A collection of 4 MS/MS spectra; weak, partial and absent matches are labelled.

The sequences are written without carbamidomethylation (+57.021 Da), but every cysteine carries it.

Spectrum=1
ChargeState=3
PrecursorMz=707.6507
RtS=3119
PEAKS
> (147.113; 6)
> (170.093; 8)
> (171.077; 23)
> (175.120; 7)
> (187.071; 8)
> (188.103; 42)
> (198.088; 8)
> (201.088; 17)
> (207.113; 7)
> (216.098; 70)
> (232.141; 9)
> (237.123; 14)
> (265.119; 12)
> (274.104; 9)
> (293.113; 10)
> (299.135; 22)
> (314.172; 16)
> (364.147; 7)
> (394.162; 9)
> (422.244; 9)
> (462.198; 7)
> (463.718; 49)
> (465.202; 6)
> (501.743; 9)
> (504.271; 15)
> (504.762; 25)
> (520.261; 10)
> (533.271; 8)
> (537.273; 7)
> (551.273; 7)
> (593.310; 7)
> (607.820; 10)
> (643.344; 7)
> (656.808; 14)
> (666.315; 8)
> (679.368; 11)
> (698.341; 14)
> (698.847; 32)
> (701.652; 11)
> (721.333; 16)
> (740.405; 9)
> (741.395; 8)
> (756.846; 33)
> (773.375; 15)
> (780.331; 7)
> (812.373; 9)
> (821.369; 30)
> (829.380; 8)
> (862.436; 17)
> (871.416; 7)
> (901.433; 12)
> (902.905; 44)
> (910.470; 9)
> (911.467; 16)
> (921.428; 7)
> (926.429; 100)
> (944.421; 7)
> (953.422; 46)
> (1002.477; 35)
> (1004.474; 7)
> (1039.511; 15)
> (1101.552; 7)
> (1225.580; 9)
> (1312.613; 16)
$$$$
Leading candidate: NTTYEAESGELPYEDM[Oxidation]KK
Est. probability: 99%
Formula: C90H137N21O36S
Matched peaks: y1 (147.113); int(GE) (187.071); a2 (188.103); b2-H2O (198.088); int(EA) (201.088); b2 (216.098); int(TY-CO) (237.123); int(TY) (265.119); int(ESG) (274.104); int(YE) (293.113); b3-H2O (299.135); int(TYE) (394.162); y3 (422.244); b4-H2O (462.198); y7²⁺ (463.718); int(TYEA) (465.202); y8²⁺ (520.261); y4 (537.273); y11²⁺ (656.808); y5 (666.315); precursor-H2O³⁺ (701.652); y12²⁺ (721.333); y13²⁺ (756.846); y14-H2O²⁺ (812.373); y14²⁺ (821.369); y6 (829.380); y7-CH4SO (862.436); y15²⁺ (902.905); y16-CH4SO²⁺ (921.428); y7 (926.429); y16-H2O²⁺ (944.421); y16²⁺ (953.422); y8 (1039.511); y10 (1225.580); y11 (1312.613)

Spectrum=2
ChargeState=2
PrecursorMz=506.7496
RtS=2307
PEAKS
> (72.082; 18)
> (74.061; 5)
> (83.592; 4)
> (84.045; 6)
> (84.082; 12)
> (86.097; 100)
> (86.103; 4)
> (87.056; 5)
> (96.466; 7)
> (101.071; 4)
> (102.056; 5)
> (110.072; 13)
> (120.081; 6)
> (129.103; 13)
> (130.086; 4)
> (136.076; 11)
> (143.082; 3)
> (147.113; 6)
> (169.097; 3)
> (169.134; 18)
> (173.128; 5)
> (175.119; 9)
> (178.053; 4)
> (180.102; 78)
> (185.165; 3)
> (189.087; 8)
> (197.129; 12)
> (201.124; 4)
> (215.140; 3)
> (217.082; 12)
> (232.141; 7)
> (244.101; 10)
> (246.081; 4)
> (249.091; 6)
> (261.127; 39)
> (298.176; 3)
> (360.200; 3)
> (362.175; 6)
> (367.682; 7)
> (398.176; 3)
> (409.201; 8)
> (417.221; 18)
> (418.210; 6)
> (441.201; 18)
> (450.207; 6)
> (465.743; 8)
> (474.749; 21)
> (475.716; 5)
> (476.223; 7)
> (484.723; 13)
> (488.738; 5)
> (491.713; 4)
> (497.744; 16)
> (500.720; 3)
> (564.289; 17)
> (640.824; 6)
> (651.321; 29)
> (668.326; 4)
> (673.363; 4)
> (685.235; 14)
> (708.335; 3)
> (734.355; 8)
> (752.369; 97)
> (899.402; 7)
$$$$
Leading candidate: LM[Oxidation]TSFGQGR
Est. probability: 99%
Formula: C42H69N13O14S
Matched peaks: immonium T (74.061); immonium Q-NH3 (84.045); immonium L/I (86.097); immonium Q (101.071); immonium F (120.081); y1 (175.119); int(TS) (189.087); b2-CH4SO (197.129); y2 (232.141); int(M[Oxidation]T) (249.091); b2 (261.127); b3-CH4SO (298.176); y3 (360.200); b3 (362.175); y7-H2O²⁺ (367.682); y4 (417.221); y8-CH4SO²⁺ (418.210); y8-H2O²⁺ (441.201); y8²⁺ (450.207); precursor-CH4SO²⁺ (474.749); precursor-H2O²⁺ (497.744); y5 (564.289); y6 (651.321); y7-H2O (734.355); y7 (752.369); y8 (899.402)

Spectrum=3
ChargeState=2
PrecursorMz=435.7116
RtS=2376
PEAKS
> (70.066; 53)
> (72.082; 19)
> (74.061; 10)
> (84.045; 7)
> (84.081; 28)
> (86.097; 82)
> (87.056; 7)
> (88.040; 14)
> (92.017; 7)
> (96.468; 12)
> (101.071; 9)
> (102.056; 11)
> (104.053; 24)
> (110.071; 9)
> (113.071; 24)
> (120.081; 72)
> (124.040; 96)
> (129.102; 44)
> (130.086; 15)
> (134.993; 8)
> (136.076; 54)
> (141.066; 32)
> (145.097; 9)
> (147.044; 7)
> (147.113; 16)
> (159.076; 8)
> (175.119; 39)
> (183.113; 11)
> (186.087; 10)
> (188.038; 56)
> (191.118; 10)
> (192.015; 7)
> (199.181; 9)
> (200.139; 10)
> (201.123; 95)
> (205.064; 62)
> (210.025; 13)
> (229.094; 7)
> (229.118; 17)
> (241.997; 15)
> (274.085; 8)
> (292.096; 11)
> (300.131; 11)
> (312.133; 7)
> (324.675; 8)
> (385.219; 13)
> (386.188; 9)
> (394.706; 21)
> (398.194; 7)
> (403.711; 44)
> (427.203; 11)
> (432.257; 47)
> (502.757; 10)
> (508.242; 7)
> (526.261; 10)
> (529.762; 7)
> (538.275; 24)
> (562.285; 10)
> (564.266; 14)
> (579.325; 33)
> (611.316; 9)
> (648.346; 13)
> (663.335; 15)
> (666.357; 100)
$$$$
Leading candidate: GM[Oxidation]SFGSIR
Est. probability: 98%
Formula: C36H59N11O12S
Matched peaks: immonium L/I (86.097); immonium M (104.053); immonium F (120.081); b2-CH4SO (141.066); y1 (175.119); b2 (205.064); b3-H2O (274.085); b3 (292.096); y6-H2O²⁺ (324.675); y7-H2O²⁺ (398.194); precursor-CH4SO²⁺ (403.711); y4 (432.257); y5 (579.325); y6-H2O (648.346); y6 (666.357)

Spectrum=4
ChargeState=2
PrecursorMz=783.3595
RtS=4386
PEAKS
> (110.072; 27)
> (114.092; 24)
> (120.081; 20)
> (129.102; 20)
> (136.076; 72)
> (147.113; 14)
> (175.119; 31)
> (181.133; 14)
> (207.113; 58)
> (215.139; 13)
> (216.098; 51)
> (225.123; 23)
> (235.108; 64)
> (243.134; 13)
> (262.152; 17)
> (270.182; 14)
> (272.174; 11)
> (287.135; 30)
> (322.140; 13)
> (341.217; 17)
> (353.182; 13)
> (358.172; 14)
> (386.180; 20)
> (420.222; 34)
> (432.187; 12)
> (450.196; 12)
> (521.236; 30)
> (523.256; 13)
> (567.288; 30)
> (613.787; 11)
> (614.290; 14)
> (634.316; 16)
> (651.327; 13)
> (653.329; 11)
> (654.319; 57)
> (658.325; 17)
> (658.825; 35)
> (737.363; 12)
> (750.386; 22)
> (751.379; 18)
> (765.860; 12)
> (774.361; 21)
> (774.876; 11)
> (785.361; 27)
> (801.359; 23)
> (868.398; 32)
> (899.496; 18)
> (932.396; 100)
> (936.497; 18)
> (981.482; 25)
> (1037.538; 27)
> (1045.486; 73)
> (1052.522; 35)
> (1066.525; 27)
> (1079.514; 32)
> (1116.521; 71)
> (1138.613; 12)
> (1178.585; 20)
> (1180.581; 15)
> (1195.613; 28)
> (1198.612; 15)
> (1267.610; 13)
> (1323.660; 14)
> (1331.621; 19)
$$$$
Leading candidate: YASQALMM[Oxidation]SFGTSR
Est. probability: 60%
Alternatives: YASQALM[Oxidation]MSFGTSR (prob. 40%)
The doubt is over which residue is modified.
Matched peaks for the first candidate: immonium F (120.081); immonium Y (136.076); y1 (175.119); a2 (207.113); int(SQ) (216.098); b2 (235.108); y2 (262.152); int(ASQ) (287.135); b3 (322.140); int(ASQA) (358.172); y4 (420.222); b4-H2O (432.187); b4 (450.196); b5 (521.236); y5 (567.288); y11-H2O²⁺ (613.787); y11-NH3²⁺ (614.290); b6 (634.316); y6 (654.319); y7-CH4SO (737.363); precursor-H2O²⁺ (774.361); y7 (801.359); y8-CH4SO (868.398); y8 (932.396); y9-CH4SO (981.482); y9 (1045.486); y10-CH4SO (1052.522); y10 (1116.521); y11-CH4SO (1180.581); y12-CH4SO (1267.610); y12 (1331.621)

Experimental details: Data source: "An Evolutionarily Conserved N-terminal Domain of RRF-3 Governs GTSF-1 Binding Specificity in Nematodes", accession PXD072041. Species listed for the study: Caenorhabditis briggsae and Pristionchus pacificus. The sample: material: whole animals (gravid adults); genotype: wild type; treatment: IgG control (rabbit IgG); time: adult; extract: immunoprecipitation. The enzyme used for digestion was trypsin. Fragmentation: HCD; instrument: Q Exactive Plus.